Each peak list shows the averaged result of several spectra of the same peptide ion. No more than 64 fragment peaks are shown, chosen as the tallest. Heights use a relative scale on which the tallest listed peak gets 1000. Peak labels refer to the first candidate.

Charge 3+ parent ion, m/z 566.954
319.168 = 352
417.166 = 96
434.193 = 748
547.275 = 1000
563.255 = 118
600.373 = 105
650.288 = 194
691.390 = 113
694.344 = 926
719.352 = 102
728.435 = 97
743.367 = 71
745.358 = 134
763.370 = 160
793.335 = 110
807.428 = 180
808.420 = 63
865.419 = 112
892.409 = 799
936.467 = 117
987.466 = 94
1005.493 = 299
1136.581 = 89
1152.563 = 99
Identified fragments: y3 319.168; y4-NH3 417.166; y4 434.193; y5 547.275; b4 563.255; b5 650.288; y6 694.344; b12²⁺ 719.352; b6-H2O 745.358; b6 763.370; y7 807.428; y7 M+1 808.420; b7 892.409; y8 936.467; b8 1005.493; y10 1136.581; b9 1152.563
Best candidate: VYYHSLEIFIDGSR (prob. 99%)
Modifications: none
Calculated mass: 1697.8413 Da
Order not shown by the fragments: V1-H4, S13-R14

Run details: Species: Zea mays. Fragmentation method: CID.